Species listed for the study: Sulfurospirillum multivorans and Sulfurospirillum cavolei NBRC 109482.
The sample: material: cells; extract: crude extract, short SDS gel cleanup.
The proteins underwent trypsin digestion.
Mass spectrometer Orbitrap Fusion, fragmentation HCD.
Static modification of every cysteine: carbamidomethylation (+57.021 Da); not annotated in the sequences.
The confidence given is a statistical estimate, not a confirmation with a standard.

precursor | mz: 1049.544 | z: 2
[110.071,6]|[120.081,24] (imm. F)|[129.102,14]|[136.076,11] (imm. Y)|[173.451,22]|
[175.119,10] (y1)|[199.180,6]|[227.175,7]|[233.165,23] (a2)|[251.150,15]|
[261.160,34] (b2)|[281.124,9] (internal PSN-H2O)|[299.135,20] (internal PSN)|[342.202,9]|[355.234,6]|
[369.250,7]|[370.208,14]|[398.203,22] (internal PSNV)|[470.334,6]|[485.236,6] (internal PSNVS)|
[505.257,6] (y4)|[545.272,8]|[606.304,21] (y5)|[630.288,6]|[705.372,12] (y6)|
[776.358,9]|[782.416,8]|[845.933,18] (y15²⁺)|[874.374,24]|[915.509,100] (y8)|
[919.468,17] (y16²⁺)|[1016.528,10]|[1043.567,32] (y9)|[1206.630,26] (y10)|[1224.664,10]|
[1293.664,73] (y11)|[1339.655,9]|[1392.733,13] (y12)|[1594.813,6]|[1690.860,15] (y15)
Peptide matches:
1) LFFPSNVSYQPIVTQMAR 99%
Monoisotopic mass: 2097.0717 Da
Matched intensity: 71%
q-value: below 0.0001
Protein match: Cell division ATP-binding protein FtsE (SMUL_0490, A0AA86AJD0)
Protein positions: 251-268
Protein's organism: Sulfurospirillum multivorans
Precursor neutral mass: 2097.073 Da
Order not fixed by the main ion series: L1-F2, P4-N6, P11-I12, Q15-A17